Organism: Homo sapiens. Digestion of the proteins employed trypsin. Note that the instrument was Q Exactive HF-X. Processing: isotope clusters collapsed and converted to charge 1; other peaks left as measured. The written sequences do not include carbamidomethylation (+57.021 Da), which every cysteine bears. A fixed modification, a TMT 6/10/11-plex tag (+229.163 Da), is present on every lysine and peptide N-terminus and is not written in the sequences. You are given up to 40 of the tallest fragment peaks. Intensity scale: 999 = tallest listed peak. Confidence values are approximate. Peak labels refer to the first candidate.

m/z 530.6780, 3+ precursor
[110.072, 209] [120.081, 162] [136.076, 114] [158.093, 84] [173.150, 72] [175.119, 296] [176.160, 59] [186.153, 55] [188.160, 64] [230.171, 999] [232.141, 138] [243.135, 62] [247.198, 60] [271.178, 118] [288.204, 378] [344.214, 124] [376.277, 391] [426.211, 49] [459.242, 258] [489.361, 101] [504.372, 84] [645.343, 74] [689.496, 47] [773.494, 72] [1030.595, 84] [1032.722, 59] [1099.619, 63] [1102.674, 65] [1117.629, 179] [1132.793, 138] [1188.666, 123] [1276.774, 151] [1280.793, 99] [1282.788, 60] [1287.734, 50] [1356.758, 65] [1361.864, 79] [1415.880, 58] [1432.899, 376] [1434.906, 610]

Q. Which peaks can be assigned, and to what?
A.
230.171 → intact tag
376.277 → y1
459.242 → b2
344.214 → b1
489.361 → y2
645.343 → b4
1032.722 → y5

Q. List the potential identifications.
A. NDVSVKLK (very high)